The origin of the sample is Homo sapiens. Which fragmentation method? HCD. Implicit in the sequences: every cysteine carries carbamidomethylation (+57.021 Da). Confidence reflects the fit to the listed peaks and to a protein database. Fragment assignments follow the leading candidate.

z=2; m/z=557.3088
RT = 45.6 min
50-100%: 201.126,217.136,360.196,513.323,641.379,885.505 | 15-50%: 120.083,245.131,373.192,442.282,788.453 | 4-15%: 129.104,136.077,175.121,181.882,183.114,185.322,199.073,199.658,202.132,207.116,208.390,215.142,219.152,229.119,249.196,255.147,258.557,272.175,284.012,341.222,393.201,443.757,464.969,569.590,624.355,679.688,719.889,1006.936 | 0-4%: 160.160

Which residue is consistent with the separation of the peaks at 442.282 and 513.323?
The gap amounts to 71.041; the matching residue is alanine (A) at residue mass 71.037.

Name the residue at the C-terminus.
R (arginine).

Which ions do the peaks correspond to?
120.083,imm F
175.121,y_1+
201.126,a_2+
217.136,int(PF-CO)
229.119,b_2+
245.131,int(PF)
255.147,y_2-NH3+
272.175,y_2+
373.192,int(PFQ)
442.282,y_4+
513.323,y_5+
624.355,y_6-NH3+
641.379,y_6+
788.453,y_7+
885.505,y_8+

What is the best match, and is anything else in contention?
DIPFQAGLPR, probability 99%

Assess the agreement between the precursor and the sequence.
The calculated m/z is 557.3062, so the error is +4.7 ppm.

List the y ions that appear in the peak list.
y1, y2, y4, y5, y6, y7 and y8.